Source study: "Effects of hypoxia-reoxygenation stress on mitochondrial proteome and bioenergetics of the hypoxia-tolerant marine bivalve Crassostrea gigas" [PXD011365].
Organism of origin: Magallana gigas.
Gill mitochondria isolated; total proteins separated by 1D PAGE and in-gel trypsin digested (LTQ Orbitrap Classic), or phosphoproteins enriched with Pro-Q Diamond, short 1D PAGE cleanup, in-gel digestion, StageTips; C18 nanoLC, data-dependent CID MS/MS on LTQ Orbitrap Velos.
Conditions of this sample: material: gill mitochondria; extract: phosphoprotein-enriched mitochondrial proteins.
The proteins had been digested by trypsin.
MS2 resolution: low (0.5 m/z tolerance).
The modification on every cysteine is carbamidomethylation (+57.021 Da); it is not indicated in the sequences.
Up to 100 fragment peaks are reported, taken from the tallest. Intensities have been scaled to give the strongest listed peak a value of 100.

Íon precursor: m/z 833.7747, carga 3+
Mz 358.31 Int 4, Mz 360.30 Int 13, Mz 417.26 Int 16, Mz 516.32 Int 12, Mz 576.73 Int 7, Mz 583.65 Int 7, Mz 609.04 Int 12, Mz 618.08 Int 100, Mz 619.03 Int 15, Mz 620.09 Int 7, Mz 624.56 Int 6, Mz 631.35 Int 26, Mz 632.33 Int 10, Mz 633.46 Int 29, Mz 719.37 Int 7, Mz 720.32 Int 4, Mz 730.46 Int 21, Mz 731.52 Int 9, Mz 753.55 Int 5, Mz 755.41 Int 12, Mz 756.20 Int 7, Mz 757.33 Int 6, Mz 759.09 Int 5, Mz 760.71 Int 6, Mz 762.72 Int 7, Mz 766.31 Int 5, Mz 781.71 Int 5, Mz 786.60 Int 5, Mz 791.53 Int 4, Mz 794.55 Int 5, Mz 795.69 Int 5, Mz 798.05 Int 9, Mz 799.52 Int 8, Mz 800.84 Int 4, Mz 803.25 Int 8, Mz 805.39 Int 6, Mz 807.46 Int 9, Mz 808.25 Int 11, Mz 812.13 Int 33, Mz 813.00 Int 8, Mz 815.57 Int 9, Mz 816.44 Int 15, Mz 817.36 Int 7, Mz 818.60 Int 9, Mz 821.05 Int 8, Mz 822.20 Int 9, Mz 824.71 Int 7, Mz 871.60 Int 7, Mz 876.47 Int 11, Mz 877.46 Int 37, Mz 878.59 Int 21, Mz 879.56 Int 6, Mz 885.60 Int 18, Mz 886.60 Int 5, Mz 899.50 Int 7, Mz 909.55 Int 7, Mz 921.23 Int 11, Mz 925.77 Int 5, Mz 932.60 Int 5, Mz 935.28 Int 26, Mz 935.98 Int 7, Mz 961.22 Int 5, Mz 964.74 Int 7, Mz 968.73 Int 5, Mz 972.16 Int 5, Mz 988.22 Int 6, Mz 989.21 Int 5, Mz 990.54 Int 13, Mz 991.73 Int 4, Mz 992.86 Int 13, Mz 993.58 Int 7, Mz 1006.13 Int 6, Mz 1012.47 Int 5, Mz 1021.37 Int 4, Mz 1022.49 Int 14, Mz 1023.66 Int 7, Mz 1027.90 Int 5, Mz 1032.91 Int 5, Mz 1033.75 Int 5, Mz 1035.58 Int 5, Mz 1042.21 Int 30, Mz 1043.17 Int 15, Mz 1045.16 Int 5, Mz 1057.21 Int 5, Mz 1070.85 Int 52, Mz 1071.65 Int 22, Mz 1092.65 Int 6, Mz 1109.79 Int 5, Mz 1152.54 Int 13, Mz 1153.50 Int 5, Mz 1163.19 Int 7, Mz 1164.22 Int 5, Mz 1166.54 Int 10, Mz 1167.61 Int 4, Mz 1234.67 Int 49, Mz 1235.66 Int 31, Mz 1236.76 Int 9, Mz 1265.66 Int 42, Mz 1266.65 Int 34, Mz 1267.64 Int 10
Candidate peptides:
* GIIEHMIDISGVPFLFVDVGGQR (prob. 0.99)
Modified residues: none
Molecular formula: C114H179N29O32S
Monoisotopic mass: 2498.2992 Da
Precursor error: +1.2 ppm
Backbone bonds with an ion: 13 of 22
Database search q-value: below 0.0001
Protein match: Guanine nucleotide-binding protein subunit alpha-12 (CGI_10020412, K1RBW4)
Position in protein: 180-202
Organism: Magallana gigas
Neutral mass: 2498.302 Da
Peak labels: 360.30: y3 | 417.26: y4 | 516.32: y5 | 618.08: y11++ | 631.35: y6 | 632.33: y6 M+1 | 633.46: b12++ | 730.46: y7 | 731.52: y7 M+1 | 755.41: b14++ | 794.55: b7 | 812.13: b15++ | 876.47: b16-H2O++ | 877.46: y8 | 878.59: y8 M+1 | 885.60: b16++ | 909.55: b8 | 935.28: b17++ | 990.54: y9 | 991.73: y9 M+1 | 992.86: b18++ | 1022.49: b9 | 1023.66: b9 M+1 | 1042.21: b19++ | 1070.85: b20++ | 1163.19: b22++ | 1166.54: b11 | 1167.61: b11 M+1 | 1234.67: y11 | 1235.66: y11 M+1 | 1265.66: b12 | 1266.65: b12 M+1